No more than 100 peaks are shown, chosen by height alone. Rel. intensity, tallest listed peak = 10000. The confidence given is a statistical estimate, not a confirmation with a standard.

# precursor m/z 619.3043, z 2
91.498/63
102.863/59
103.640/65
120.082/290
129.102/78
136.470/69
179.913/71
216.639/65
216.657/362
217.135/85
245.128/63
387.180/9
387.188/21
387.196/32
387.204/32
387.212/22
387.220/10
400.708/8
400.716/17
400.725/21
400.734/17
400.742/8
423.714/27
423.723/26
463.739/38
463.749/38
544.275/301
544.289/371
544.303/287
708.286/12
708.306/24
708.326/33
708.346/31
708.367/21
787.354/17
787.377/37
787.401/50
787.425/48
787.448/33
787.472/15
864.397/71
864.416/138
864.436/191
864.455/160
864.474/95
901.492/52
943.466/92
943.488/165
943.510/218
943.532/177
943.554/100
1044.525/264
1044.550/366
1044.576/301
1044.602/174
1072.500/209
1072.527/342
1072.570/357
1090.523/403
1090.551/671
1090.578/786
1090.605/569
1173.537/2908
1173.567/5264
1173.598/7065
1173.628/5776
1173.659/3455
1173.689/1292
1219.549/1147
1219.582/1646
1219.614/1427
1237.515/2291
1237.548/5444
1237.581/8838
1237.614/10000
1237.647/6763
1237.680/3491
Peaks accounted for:
* 1090.523 = y8
* 1072.570 = b8
* 1072.527 = y8-18
* 120.082 = Imm-F
* 943.510 = b7
* 864.436 = y6
* 217.135 = a2
* 245.128 = b2
* 787.401 = b6
* 463.749 = b7-17(2+)
* 708.326 = y5
* 387.196 = y3-64
* 423.714 = y6-18(2+)
Suggested sequence: FPERKEREM(ox)
Certainty: highly likely, 90%
Backbone bonds with an ion: 7 of 8
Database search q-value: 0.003
Protein match: NADH dehydrogenase [ubiquinone] 1 beta subcomplex subunit 7 (NDUFB7, P17568)
Location: 31-39

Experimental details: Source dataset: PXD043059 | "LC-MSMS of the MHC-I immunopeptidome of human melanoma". The sample is from Homo sapiens. Conditions of this sample: extract: MHC class I immunoprecipitated peptides. No digest: the peptides were measured without adding a protease. What were the spectra measured on? orbitrap.